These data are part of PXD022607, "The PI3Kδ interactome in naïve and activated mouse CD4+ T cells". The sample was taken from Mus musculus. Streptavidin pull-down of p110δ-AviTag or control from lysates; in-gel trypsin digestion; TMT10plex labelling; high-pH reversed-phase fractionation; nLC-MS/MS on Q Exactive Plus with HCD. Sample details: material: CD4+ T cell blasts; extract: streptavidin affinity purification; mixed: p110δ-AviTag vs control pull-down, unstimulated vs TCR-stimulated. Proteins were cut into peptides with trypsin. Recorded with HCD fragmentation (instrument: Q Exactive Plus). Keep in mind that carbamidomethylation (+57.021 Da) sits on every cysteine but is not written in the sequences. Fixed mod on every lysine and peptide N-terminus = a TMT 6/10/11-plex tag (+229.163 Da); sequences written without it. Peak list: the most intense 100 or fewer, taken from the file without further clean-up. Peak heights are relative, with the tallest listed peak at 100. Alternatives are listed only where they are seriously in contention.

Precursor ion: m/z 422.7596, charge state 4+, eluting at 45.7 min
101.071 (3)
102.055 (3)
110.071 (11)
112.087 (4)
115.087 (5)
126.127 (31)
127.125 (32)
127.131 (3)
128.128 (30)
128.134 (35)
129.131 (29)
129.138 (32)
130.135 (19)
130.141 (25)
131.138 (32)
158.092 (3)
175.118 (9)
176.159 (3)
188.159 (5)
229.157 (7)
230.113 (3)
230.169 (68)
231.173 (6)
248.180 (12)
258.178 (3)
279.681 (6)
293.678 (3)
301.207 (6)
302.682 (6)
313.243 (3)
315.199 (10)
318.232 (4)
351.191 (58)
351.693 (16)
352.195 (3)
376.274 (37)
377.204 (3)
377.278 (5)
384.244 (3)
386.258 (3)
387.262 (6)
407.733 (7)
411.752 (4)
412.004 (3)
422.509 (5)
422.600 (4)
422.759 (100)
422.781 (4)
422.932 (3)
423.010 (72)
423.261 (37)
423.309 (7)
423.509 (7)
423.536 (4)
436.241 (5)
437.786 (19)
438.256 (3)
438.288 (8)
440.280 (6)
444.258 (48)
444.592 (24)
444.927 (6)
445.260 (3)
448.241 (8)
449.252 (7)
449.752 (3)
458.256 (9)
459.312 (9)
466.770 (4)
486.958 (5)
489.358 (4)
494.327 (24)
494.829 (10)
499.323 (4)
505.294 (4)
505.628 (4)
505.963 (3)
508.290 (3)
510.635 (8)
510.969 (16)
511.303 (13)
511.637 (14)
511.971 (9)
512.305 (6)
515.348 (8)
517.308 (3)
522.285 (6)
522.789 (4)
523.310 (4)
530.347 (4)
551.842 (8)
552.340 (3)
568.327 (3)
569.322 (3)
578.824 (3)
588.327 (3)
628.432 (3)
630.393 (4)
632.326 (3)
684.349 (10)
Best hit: AREDITQLRK (0.99)
PTMs: only the fixed ones
Elemental formula: C67[13C]8H132N20[15N]2O21
Monoisotopic mass: 1687.0146 Da
Precursor mass error: -3.2 ppm
Protein match: Caspase-8 (Casp8, O89110)
Residues: 249-258
Species: Mus musculus
Fragment assignments: 376.27 is y1 +K | 387.26 is y4++ +QLR | 437.79 is y5++ +T | 494.33 is y6++ +I | 551.84 is y7++ +D | 301.21 is b1 +A | 229.16 is b2++ +R | 293.68 is b3++ +E | 351.19 is b4++ +D | 407.73 is b5++ +I | 458.26 is b6++ +T | 522.29 is b7++ +Q | 578.82 is b8++ +L | 438.26 is b9+++ +R | 515.35 is y2-NH3 | 258.18 is y2-NH3++ | 628.43 is y3-NH3 | 440.28 is b2-NH3 | 569.32 is b3-NH3 | 684.35 is b4-NH3 | 449.25 is b6-H2O++ | 422.76 is precursor++++ | 101.07 is imm Q | 102.06 is imm E | 112.09 is imm R-NH3 | 230.17 is cleaved tag | 126.13 is reporter | 127.13 is reporter | 127.13 is reporter | 128.13 is reporter | 128.13 is reporter | 129.13 is reporter | 129.14 is reporter | 130.14 is reporter | 130.14 is reporter | 131.14 is reporter | 231.17 is cleaved tag 13C | 351.69 is b4++ 13C | 352.20 is b4++ 13C2 | 377.28 is y1 13C | 423.01 is precursor++++ 13C | 423.26 is precursor++++ 13C2 | 423.51 is precursor++++ 13C3 | 438.29 is y5++ 13C | 449.75 is b6-H2O++ 13C | 494.83 is y6++ 13C | 522.79 is b7++ 13C | 552.34 is y7++ 13C